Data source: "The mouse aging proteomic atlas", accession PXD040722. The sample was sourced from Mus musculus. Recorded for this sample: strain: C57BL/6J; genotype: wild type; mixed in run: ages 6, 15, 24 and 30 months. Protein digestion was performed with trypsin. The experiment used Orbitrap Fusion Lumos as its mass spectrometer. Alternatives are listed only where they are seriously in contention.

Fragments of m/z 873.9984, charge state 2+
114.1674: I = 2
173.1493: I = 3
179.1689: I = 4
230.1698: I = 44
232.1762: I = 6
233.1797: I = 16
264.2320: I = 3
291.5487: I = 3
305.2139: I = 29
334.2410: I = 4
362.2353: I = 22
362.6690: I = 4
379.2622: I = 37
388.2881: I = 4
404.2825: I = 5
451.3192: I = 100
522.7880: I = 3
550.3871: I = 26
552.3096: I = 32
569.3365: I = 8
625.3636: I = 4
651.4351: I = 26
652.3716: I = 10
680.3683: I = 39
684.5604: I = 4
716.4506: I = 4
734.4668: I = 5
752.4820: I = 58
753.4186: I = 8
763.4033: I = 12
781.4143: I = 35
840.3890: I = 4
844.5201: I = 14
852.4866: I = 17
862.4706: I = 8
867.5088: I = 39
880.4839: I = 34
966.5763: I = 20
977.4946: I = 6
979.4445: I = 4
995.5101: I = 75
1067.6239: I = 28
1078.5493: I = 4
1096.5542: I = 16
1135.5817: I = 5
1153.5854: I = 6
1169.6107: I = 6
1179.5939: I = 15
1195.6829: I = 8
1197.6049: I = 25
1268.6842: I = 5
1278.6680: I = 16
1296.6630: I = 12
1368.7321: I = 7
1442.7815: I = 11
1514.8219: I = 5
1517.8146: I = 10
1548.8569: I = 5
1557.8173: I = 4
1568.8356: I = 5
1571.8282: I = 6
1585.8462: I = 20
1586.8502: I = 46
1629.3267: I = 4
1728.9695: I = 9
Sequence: (+304.21)-GW(+3.99)QTVDTTVK(+304.21) - strong, 90%
PTMs: a TMTpro tag on the N-terminus, oxidation to kynurenine on W2 and a TMTpro tag on K10
Chemical formula: C65[13C]14H129N15[15N]4O24
Monoisotopic mass: 1745.9809 Da
Precursor mass error: +0.8 ppm
Explained intensity: 70%
Bonds covered: 9 of 9
Protein's organism: Mus musculus
Observed mass: 1745.982 Da
Interpreted peaks: 305.2139 = cleaved tag, 334.2410 = a1, 362.2353 = b1, 451.3192 = y1, 550.3871 = y2, 552.3096 = b2, 651.4351 = y3, 652.3716 = a3, 680.3683 = b3, 734.4668 = y4-H2O, 752.4820 = y4, 753.4186 = a4, 763.4033 = b4-H2O, 781.4143 = b4, 852.4866 = a5, 862.4706 = b5-H2O, 867.5088 = y5, 880.4839 = b5, 966.5763 = y6, 977.4946 = b6-H2O, 995.5101 = b6, 1067.6239 = y7, 1078.5493 = b7-H2O, 1096.5542 = b7, 1169.6107 = a8, 1179.5939 = b8-H2O, 1195.6829 = y8, 1197.6049 = b8, 1268.6842 = a9, 1278.6680 = b9-H2O, 1296.6630 = b9, 1368.7321 = y9-NH3